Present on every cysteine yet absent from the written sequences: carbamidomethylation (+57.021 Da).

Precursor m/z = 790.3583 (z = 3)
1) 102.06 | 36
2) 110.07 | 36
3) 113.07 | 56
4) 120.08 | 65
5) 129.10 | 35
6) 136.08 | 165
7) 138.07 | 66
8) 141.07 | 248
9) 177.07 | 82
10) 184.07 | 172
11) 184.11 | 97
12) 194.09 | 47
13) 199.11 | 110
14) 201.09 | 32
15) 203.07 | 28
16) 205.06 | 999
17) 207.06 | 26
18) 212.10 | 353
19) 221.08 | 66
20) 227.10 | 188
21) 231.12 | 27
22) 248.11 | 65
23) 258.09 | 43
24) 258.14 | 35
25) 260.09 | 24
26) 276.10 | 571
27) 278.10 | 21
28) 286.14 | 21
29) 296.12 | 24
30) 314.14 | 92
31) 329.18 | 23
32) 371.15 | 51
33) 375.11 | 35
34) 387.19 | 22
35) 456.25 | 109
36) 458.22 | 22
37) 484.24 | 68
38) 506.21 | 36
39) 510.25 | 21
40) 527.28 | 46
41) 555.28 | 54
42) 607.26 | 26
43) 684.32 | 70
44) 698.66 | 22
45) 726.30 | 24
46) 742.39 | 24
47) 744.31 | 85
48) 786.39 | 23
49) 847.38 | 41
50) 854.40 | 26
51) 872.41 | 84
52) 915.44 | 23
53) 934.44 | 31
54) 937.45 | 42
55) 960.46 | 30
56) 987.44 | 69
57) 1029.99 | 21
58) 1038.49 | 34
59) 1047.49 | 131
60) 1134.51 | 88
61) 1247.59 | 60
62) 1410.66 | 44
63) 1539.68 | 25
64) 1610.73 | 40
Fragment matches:
imm(E) 102.06
imm(H) 110.07
imm(F) 120.08
imm(Y) 136.08
b2-64 141.07
a2 177.07
internal PE-28 199.11
internal AE 201.09
y2-18 203.07
b2 205.06
b3-64 212.10
y2 221.08
internal PE 227.10
a3 248.11
b3-18 258.09
internal SGL 258.14
internal GDS 260.09
b3 276.10
internal LGD 286.14
internal PES-18 296.12
internal PES 314.14
internal SGLA 329.18
internal PESG 371.15
y4-18 375.11
internal ESGL 387.19
internal PESGL 484.24
y5 506.21
internal PESGLA 555.28
y6 607.26
y19^3 698.66
y7-18 726.30
y7 744.31
y8-18 854.40
y8 872.41
y17^2 934.44
y9 987.44
y19-18^2 1038.49
y19^2 1047.49
y10 1134.51
y11 1247.59
y12 1410.66
y13 1539.68
y14 1610.73
Top candidate: M(+15.99)GAPESGLAEYLFDKHTLGDSD
P(correct): 98%
PTMs: oxidation on M1 | Molecular formula: C102H153N25O38S | Mass error: +0.1 ppm | Backbone bonds with an ion: 14 of 21 | Source protein: Ferritin heavy chain (FTH1, P02794) | Protein's organism: Homo sapiens | Neutral mass: 2368.053 Da

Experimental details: The biological material was derived from Homo sapiens. Recorded for this sample: run type: fraction series; material: post-mortem brain tissue; clinical group: dementia; fraction: ERLIC fraction 10. Fragmentation type: HCD.